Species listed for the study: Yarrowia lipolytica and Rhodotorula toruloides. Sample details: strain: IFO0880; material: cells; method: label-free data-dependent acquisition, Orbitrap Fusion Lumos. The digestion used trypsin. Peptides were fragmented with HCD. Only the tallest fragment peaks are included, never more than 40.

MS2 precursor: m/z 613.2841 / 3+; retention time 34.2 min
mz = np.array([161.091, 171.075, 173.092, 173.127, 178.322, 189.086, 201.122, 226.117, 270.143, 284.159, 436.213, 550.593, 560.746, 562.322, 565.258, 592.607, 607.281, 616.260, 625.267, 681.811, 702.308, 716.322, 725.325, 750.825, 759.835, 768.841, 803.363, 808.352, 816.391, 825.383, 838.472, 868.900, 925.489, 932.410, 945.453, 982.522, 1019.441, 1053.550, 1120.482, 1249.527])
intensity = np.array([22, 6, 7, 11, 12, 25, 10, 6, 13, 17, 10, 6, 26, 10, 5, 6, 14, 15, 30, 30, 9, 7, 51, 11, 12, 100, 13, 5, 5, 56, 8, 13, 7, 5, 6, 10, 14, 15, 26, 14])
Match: TSLSSLETSETHESSSR [high]
Chemical formula: C72H120N22O34 | Monoisotopic mass: 1836.8337 Da | Bond coverage: 13 of 16
Peak assignments: 161.091 a2, 171.075 b2-H2O, 173.127 int. SL-CO, 189.086 b2, 201.122 int. SL, 284.159 b3-H2O, 436.213 y4, 550.593 y15³⁺, 560.746 y10²⁺, 565.258 y5, 607.281 p-H2O³⁺, 616.260 y11-H2O²⁺, 625.267 y11²⁺, 681.811 y12²⁺, 702.308 y6, 716.322 y13-H2O²⁺, 725.325 y13²⁺, 759.835 y14-H2O²⁺, 768.841 y14²⁺, 803.363 y7, 825.383 y15²⁺, 868.900 y16²⁺, 932.410 y8, 1019.441 y9, 1120.482 y10, 1249.527 y11